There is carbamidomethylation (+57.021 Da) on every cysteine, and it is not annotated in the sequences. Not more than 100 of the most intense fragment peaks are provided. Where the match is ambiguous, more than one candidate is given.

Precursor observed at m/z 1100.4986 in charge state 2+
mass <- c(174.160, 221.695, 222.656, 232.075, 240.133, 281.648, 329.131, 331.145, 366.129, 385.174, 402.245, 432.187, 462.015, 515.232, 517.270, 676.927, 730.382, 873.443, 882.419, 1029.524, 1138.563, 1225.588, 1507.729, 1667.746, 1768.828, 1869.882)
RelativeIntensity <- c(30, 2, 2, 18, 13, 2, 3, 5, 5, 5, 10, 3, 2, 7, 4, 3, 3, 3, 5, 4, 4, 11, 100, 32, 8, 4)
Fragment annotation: {"y(3)": 402.25, "y(4)": 517.27, "y(6)": 730.38, "y(9)": 1138.56, "y(10)": 1225.59, "y(13)": 1507.73, "y(14)": 1667.75, "y(15)": 1768.83, "y(16)": 1869.88, "b(2)": 232.08, "b(3)": 331.15, "b(4)": 432.19, "b(5)-H2O": 515.23}
Candidate: ACVTTCPANSFNFNVDNIR
ID confidence: very strong, 99%
Precursor mass error: -0.5 ppm
Share of listed intensity explained: 72%
Backbone bonds with an ion: 10 of 18
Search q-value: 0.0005
Measured neutral mass: 2198.983 Da

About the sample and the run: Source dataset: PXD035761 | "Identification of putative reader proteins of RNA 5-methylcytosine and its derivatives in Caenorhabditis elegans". The origin of the sample is Caenorhabditis elegans. The sample: material: whole worm lysate, RNA bait pulldown; time: gravid adult; medium: NGM plates with E. coli HB101. Protease: trypsin. The instrument used was Q Exactive. Fragment m/z values are singly charged equivalents where a charge could be assigned, and as recorded otherwise.